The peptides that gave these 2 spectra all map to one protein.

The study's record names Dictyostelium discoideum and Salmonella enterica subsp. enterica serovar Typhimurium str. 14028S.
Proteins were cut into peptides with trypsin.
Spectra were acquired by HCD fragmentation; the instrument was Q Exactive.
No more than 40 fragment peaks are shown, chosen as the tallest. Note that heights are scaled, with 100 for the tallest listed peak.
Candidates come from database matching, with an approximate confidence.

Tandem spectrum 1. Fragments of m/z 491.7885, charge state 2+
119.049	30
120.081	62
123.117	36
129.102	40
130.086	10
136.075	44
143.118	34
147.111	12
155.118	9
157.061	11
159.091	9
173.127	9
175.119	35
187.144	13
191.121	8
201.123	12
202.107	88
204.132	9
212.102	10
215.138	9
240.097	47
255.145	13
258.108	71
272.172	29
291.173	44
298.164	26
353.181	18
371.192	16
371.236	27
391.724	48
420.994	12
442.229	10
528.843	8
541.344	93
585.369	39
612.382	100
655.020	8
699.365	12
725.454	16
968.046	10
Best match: [Formyl]-QTLAGIVPR (90%)
Ion assignments: 612.382 y6; 541.344 y5; 258.108 b2; 240.097 b2-H2O; 175.119 y1; 272.172 y2; 371.236 y3; 353.181 b3-H2O; 371.192 b3; 187.144 internal-TL-CO; 255.145 y2-NH3; 157.061 b1; 442.229 b4; 215.138 internal-TL

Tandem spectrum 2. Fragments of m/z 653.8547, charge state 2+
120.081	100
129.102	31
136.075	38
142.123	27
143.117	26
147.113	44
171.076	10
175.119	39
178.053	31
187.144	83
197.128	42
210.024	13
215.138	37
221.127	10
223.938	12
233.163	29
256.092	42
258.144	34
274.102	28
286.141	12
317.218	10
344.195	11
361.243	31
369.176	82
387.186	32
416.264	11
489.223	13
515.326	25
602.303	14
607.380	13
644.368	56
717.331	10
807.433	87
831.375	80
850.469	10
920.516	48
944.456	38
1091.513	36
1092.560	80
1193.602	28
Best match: ITD[Carbamidomethyl]LYEVLQR (90%)
Ion assignments: 807.433 y6; 187.144 a2; 369.176 b3-H2O; 1092.560 y8; 644.368 y5; 920.516 y7; 197.128 b2-H2O; 256.092 internal-TD[Carbamidomethyl]-H2O; 175.119 y1; 136.075 imm(Y); 215.138 b2; 258.144 internal-D[Carbamidomethyl]L-CO; 387.186 b3; 274.102 internal-TD[Carbamidomethyl]; 1193.602 y9; 515.326 y4; 286.141 internal-D[Carbamidomethyl]L; 416.264 y3

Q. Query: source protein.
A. Vacuolar proton translocating ATPase 100 kDa subunit (vatM, Q54E04, Dictyostelium discoideum).

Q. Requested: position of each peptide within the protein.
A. ITDLYEVLQR (279-288), QTLAGIVPR (295-303).

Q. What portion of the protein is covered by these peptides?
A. Residues covered: 19; residues in the protein: 815; coverage: 2%.